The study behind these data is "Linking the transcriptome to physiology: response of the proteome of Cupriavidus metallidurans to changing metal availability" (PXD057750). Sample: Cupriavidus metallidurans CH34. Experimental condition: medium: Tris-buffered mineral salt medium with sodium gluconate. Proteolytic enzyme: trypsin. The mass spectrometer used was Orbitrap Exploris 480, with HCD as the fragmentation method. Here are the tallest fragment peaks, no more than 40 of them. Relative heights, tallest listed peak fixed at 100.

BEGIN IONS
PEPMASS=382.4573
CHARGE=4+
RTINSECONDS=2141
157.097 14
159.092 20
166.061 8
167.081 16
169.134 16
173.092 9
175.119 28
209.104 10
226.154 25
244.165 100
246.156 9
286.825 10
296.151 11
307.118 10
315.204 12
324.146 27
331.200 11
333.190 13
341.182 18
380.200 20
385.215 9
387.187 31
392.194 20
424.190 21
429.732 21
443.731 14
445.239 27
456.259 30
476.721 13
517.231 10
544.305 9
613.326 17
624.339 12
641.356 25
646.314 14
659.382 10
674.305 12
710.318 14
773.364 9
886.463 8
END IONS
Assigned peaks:
| m/z | ion |
|---|---|
| 244.165 | y2 +PK |
| 331.200 | y3 +S |
| 445.239 | y4 +N |
| 544.305 | y5 +V |
| 641.356 | y6 +P |
| 157.097 | b2 +VG |
| 773.364 | b7 |
| 387.187 | b7^2+ |
| 886.463 | b8 +I |
| 443.731 | b8^2+ |
| 296.151 | b8^3+ |
| 226.154 | y2-18 |
| 624.339 | y6-17 |
Best match: VGVN(deam)HHQIPVNSPK (confidence 0.80); VGVNHHQ(deam)IPVNSPK (confidence 0.15)
The site of the modification is ambiguous.
Protein: catalase (katA, Q1LBL8)
Precursor neutral mass: 1525.800 Da